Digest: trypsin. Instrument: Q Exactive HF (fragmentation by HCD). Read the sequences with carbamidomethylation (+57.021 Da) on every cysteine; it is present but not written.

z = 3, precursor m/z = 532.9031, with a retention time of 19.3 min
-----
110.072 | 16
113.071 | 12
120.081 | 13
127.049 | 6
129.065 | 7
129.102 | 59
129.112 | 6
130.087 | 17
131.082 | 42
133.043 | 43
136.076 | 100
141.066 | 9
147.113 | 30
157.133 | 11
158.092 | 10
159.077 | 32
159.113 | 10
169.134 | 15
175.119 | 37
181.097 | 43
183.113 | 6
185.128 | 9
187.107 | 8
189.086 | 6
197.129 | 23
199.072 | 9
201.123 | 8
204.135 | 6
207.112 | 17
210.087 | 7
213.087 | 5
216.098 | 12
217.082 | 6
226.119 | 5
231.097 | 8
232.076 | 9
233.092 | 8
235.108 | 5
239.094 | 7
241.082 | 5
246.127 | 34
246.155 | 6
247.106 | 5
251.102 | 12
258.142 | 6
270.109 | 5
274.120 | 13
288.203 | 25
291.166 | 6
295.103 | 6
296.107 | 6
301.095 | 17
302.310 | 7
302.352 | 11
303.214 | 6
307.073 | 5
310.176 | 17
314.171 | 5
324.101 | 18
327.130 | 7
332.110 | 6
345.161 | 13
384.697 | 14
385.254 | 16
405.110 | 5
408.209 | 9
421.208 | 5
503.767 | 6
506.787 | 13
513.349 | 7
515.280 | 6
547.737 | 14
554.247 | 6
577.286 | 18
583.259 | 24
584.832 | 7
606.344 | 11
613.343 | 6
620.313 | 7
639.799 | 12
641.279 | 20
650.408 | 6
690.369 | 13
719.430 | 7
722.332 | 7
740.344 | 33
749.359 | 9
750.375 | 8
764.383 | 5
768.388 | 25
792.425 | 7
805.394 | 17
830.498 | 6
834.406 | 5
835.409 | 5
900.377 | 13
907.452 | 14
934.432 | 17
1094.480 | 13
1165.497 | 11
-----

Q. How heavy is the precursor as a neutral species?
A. Take the m/z, subtract 1.00728, multiply what remains by 3, and you get 1595.687 Da.

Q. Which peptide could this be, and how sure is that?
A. GTCLACEDINCRK - 99%

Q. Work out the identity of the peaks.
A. y_1 +K (147.113), y_2 +R (303.214), y_4 +NC (577.286), y_5 +I (690.369), y_6 +D (805.394), y_7 +E (934.432), y_8 +C (1094.480), y_8++ (547.737), y_9 +A (1165.497), y_9++ (583.259), y_10++ +L (639.799), b_2 +GT (159.077), y_1-H2O (129.102), y_1-NH3 (130.087), b_2-H2O (141.066), b_3-H2O (301.095), a_2 (131.082), Imm-R (129.112), Imm-C(cam) (133.043)
Further peaks fit a co-eluting peptide: YCVSDEYK/2 at m/z 532.22, with y_2 (310.176), b_2 (324.101), y_4 (554.247), y_5 (641.279), y_6 (740.344), y_7 (900.377)